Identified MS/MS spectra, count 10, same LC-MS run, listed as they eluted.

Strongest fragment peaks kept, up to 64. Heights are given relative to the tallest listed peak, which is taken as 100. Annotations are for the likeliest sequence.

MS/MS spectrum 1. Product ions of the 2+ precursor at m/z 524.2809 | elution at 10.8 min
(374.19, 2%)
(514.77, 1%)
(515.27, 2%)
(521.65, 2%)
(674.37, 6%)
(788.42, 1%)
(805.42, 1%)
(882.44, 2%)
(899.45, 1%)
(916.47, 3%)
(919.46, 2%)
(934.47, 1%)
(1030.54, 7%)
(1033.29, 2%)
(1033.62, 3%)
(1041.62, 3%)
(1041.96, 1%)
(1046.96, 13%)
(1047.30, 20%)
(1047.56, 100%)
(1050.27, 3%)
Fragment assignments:
674.37 → y6
805.42 → y7
919.46 → y8
374.19 → b3
916.47 → b8
899.45 → b8-NH3
1047.56 → p
Proposed peptide: KNMPSKTEL, probability 90%

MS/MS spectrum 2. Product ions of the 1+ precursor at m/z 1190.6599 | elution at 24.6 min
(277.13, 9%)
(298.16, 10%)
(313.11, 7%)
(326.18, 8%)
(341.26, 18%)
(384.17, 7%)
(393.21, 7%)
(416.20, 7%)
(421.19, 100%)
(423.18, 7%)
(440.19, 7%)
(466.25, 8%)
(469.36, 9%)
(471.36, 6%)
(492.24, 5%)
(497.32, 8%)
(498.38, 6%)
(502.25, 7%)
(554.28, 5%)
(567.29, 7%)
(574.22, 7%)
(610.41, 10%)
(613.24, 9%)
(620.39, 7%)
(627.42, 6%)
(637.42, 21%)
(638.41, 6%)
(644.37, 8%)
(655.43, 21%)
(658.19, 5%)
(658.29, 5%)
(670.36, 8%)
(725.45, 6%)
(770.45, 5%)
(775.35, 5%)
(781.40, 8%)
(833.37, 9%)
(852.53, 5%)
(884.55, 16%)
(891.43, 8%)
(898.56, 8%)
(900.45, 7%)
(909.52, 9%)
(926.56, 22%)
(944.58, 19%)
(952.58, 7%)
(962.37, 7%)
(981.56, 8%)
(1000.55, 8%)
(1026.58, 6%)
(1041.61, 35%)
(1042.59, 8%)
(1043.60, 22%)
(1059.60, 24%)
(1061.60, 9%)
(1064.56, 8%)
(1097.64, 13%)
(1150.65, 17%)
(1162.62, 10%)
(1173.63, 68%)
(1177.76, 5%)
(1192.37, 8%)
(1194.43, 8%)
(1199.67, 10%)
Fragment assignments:
421.19 → y3
341.26 → b3
469.36 → b4
655.43 → b5
770.45 → b6
926.56 → b7
1041.61 → b8
833.37 → y6-NH3
637.42 → b5-H2O
638.41 → b5-NH3
909.52 → b7-NH3
898.56 → a7
1173.63 → p-NH3
Proposed peptide: KIVKWDRDM, probability 99%

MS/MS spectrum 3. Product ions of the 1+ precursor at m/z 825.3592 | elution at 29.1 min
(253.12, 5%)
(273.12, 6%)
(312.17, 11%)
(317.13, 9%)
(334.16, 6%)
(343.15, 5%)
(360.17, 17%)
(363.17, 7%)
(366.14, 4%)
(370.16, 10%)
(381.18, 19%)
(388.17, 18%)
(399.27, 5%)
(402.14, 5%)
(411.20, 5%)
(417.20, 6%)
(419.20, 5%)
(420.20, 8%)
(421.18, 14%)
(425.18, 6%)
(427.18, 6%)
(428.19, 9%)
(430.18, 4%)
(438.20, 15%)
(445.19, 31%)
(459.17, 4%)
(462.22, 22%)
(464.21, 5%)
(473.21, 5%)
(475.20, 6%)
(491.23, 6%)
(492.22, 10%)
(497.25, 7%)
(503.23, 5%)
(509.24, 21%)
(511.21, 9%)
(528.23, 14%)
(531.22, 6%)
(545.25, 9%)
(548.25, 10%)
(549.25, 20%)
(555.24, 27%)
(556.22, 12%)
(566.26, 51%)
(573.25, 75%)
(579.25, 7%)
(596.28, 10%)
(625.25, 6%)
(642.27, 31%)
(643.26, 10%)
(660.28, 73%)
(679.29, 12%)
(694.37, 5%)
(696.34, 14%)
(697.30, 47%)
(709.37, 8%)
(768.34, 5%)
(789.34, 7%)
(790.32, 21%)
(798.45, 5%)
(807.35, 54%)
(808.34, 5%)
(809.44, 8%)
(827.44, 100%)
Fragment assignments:
253.12 → y2
381.18 → y3
438.20 → y4
509.24 → y5
566.26 → y6
697.30 → y7
768.34 → y8
317.13 → b4
388.17 → b5
445.19 → b6
573.25 → b7
660.28 → b8
363.17 → y3-H2O
420.20 → y4-H2O
421.18 → y4-NH3
491.23 → y5-H2O
492.22 → y5-NH3
548.25 → y6-H2O
679.29 → y7-H2O
370.16 → b5-H2O
427.18 → b6-H2O
555.24 → b7-H2O
556.22 → b7-NH3
642.27 → b8-H2O
643.26 → b8-NH3
360.17 → a5
417.20 → a6
545.25 → a7
807.35 → p-H2O
808.34 → p-NH3
273.12 → internal GQS
Proposed peptide: GAMGAGQSF, probability 99%

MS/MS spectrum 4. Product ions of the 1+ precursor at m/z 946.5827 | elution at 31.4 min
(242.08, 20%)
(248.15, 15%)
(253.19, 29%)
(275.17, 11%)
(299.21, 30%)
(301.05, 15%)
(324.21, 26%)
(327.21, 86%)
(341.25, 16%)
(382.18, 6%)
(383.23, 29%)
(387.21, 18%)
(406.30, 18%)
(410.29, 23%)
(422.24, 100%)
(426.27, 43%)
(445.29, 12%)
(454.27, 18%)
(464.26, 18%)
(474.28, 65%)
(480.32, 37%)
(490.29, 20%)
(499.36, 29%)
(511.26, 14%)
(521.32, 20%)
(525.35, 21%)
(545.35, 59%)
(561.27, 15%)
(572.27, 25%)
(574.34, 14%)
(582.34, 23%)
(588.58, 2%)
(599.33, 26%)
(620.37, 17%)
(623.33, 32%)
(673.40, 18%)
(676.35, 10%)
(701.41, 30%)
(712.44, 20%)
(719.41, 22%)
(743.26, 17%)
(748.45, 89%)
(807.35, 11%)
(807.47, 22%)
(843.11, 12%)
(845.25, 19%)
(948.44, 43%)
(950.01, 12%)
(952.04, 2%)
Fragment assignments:
275.17 → y2
422.24 → y3
521.32 → y4
620.37 → y5
748.45 → y7
327.21 → b4
426.27 → b5
525.35 → b6
299.21 → a4
474.28 → internal VVFQ
Proposed peptide: VVGAVVFQK, probability 99%

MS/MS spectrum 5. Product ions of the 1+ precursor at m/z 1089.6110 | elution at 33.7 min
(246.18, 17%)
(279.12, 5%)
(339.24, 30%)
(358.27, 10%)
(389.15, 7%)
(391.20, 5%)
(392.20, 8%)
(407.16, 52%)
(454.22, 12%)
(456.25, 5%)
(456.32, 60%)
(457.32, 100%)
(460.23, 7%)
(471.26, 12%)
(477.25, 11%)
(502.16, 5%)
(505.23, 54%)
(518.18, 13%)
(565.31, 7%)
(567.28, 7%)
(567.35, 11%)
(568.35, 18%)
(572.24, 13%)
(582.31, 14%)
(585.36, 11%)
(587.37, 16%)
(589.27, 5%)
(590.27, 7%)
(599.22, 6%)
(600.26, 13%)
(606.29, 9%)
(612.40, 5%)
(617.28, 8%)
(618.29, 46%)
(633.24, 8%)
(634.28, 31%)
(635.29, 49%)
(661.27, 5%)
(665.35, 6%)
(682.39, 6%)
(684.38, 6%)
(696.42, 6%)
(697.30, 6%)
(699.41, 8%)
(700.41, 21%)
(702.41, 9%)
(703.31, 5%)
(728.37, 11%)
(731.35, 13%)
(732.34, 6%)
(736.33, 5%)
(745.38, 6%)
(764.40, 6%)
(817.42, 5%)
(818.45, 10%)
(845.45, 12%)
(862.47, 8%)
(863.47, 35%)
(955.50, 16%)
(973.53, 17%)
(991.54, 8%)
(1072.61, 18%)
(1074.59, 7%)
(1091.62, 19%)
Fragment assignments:
246.18 → y2
456.32 → y4
585.36 → y5
699.41 → y6
862.47 → y7
391.20 → b3
634.28 → b5
731.35 → b6
567.35 → y5-H2O
682.39 → y6-NH3
845.45 → y7-NH3
955.50 → b8-NH3
606.29 → a5
339.24 → internal PLK
389.15 → internal YNE-H2O
407.16 → internal YNE
Proposed peptide: VQYNEPLKV, probability 99%

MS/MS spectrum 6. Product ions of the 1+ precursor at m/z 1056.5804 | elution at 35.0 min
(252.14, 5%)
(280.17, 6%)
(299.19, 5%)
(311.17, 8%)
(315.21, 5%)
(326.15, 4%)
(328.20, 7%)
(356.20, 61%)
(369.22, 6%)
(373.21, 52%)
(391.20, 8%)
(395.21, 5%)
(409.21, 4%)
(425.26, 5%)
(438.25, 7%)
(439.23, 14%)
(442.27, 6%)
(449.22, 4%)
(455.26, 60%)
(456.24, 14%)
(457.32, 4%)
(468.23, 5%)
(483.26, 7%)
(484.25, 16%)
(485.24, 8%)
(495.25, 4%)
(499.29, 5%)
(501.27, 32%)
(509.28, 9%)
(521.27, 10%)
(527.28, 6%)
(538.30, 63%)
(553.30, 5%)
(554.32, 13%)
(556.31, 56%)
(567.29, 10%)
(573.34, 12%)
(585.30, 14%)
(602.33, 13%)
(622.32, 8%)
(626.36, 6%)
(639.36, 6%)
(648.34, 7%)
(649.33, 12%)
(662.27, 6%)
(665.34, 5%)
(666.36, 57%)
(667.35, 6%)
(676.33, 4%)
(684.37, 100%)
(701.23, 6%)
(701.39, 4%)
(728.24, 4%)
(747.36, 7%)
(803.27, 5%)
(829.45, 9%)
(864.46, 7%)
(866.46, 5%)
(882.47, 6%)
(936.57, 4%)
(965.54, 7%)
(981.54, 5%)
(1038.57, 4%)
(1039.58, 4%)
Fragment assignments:
373.21 → y4
501.27 → y5
602.33 → y6
701.39 → y7
829.45 → y8
356.20 → b3
455.26 → b4
556.31 → b5
684.37 → b6
882.47 → b8
981.54 → b9
483.26 → y5-H2O
484.25 → y5-NH3
538.30 → b5-H2O
666.36 → b6-H2O
667.35 → b6-NH3
864.46 → b8-H2O
328.20 → a3
1038.57 → p-H2O
442.27 → internal LQVT
1039.58 → p-H2O iso1
Proposed peptide: NLQVTQPTVG, probability 99%

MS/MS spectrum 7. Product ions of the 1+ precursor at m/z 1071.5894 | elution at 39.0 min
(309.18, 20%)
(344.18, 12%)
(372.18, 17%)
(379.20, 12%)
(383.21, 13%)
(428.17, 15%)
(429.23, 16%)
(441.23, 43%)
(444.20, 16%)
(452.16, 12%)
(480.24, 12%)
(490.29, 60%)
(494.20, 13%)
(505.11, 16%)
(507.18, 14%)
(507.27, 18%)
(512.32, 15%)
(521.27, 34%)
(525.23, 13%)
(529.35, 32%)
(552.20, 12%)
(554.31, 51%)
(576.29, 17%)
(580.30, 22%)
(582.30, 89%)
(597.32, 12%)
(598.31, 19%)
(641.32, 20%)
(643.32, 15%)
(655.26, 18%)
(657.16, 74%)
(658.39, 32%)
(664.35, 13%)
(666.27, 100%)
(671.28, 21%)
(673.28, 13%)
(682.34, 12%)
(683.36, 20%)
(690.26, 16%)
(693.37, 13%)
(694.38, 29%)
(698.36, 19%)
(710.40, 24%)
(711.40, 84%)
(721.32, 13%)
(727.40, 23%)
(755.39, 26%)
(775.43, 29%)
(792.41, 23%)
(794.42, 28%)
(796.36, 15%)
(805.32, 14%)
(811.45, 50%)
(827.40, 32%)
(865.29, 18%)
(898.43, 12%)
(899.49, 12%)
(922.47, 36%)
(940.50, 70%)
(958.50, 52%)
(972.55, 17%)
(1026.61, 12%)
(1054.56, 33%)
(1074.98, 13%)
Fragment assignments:
490.29 → y4
958.50 → y8
582.30 → b5
710.40 → b6
811.45 → b7
940.50 → b8
344.18 → y3-H2O
379.20 → b4-NH3
693.37 → b6-NH3
794.42 → b7-NH3
922.47 → b8-H2O
554.31 → a5
1054.56 → p-NH3
429.23 → internal NWK
698.36 → internal PANWKT
Proposed peptide: IPANWKTEL, probability 99%

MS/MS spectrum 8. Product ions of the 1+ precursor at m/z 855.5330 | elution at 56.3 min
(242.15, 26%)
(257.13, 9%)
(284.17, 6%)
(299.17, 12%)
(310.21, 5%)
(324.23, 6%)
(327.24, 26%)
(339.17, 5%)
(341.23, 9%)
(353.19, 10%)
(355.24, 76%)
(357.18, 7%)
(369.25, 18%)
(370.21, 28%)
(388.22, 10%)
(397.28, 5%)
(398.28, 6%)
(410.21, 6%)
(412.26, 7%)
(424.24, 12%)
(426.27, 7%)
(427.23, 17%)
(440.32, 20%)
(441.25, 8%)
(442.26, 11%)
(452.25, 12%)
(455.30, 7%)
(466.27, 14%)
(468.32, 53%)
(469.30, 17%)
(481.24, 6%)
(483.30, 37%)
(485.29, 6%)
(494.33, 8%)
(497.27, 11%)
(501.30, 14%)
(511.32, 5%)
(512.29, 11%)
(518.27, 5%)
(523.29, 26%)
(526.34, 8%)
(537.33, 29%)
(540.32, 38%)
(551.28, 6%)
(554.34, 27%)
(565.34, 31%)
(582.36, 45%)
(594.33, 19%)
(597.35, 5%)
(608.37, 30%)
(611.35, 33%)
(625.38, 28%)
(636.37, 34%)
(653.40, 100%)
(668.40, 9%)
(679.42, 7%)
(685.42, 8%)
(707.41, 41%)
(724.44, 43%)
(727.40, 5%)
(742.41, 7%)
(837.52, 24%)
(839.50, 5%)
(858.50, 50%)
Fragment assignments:
388.22 → y4
501.30 → y5
685.42 → y7
242.15 → b3
355.24 → b4
468.32 → b5
582.36 → b6
653.40 → b7
724.44 → b8
370.21 → y4-H2O
668.40 → y7-NH3
565.34 → b6-NH3
636.37 → b7-NH3
707.41 → b8-NH3
327.24 → a4
440.32 → a5
837.52 → p-H2O
257.13 → internal NAA
299.17 → internal INA
397.28 → internal VALI
412.26 → internal ALIN
Proposed peptide: AVALINAAI, probability 99%

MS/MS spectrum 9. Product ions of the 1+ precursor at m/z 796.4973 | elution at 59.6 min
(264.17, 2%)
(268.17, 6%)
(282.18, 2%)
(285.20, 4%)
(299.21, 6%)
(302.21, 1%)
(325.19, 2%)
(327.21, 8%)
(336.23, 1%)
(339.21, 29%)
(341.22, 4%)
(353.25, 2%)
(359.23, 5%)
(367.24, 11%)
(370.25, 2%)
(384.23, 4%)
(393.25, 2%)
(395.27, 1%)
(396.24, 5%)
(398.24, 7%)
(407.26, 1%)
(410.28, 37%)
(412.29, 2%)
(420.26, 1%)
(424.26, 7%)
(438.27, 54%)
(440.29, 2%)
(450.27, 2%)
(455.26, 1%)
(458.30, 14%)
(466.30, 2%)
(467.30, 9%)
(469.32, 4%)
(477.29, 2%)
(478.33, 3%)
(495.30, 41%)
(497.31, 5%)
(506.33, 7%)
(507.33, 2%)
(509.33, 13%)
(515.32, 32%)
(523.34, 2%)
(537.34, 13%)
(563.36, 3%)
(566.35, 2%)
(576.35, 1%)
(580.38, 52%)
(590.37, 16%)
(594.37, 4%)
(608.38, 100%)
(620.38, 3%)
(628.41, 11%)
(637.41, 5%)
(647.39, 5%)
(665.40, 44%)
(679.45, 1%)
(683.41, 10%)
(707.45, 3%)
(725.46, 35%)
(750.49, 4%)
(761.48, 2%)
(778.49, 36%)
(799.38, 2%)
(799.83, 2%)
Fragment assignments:
302.21 → y3
359.23 → y4
458.30 → y5
515.32 → y6
628.41 → y7
725.46 → y8
282.18 → b3
339.21 → b4
438.27 → b5
495.30 → b6
608.38 → b7
665.40 → b8
341.22 → y4-H2O
420.26 → b5-H2O
477.29 → b6-H2O
590.37 → b7-H2O
647.39 → b8-H2O
410.28 → a5
467.30 → a6
580.38 → a7
637.41 → a8
778.49 → p-H2O
268.17 → internal PLG
327.21 → internal LGVG
367.24 → internal PLGV
424.26 → internal PLGVG
537.34 → internal PLGVGL
Proposed peptide: APLGVGLGL, probability 99%

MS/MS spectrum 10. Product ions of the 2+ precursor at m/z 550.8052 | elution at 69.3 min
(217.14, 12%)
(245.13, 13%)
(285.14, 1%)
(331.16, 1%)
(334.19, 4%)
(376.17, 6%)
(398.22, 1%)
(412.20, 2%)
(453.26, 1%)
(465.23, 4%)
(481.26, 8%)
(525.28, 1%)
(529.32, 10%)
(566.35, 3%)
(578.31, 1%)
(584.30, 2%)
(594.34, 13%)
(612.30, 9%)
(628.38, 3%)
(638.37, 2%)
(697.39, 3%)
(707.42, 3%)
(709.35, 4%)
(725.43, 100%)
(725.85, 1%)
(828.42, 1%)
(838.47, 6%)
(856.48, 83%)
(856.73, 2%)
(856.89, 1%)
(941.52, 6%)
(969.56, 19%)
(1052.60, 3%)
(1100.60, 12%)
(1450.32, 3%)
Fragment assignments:
529.32 → y4
628.38 → y5
725.43 → y6
856.48 → y7
969.56 → y8
245.13 → b2
376.17 → b3
709.35 → b6
217.14 → a2
1100.60 → p
285.14 → internal HF
334.19 → internal PVH
398.22 → internal HFL
465.23 → internal MPVH
481.26 → internal PVHF
594.34 → internal PVHFL
Proposed peptide: MLMPVHFLL, probability 99%

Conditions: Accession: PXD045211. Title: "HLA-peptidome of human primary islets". Sample: Homo sapiens. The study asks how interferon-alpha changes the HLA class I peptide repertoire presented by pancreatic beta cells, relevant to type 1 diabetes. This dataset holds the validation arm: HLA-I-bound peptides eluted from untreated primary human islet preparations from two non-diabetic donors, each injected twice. Islets lysed by bead beating in IGEPAL buffer; HLA-I complexes immunoprecipitated with W6/32 beads, peptides acid-eluted, 5 kDa filtered, C18 cleaned; nanoElute Aurora C18 60 min gradient on timsTOF SCP, DDA-PASEF. The sample: material: pancreatic islets; clinical group: non-diabetic donor; treatment: none (untreated); extract: HLA class I-bound peptides (W6/32 immunoprecipitation). The analysis was done without digesting the sample with a protease. Instrument = timsTOF SCP.